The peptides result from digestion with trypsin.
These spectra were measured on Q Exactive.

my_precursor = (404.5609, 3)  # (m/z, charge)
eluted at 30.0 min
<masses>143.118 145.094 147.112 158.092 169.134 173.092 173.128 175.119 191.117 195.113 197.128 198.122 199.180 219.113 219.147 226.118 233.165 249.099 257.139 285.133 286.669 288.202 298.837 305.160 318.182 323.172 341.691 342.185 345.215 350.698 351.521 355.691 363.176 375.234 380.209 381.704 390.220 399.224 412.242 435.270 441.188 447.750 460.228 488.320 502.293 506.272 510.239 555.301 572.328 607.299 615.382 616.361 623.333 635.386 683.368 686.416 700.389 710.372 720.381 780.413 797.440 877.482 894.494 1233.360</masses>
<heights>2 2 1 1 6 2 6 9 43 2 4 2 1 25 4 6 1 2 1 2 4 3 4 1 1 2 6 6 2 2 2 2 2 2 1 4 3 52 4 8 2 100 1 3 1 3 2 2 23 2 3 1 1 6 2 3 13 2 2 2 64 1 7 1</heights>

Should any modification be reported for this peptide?
None to report.

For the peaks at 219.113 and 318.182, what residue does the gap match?
A residue mass of 99.068, that of valine (V), matches the observed gap of 99.069.

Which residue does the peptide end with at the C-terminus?
R, that is, arginine.

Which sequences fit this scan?
* AFVPPQHFIR (almost certain, 99%)

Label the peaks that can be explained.
158.092 → y1-NH3
169.134 → int VP-CO
175.119 → y1
191.117 → a2
195.113 → int PP
197.128 → int VP
198.122 → int PQ-CO
219.113 → b2
226.118 → int PQ
257.139 → int HF-CO
285.133 → int HF
286.669 → y4^2
288.202 → y2
298.837 → y7^3
318.182 → b3
323.172 → int PPQ
342.185 → y5-NH3^2
350.698 → y5^2
363.176 → int PQH
399.224 → y6^2
435.270 → y3
447.750 → y7^2
460.228 → int PPQH
555.301 → y4-NH3
572.328 → y4
607.299 → int PPQHF
623.333 → int PQHFI
683.368 → y5-NH3
700.389 → y5
720.381 → int PPQHFI
780.413 → y6-NH3
797.440 → y6
894.494 → y7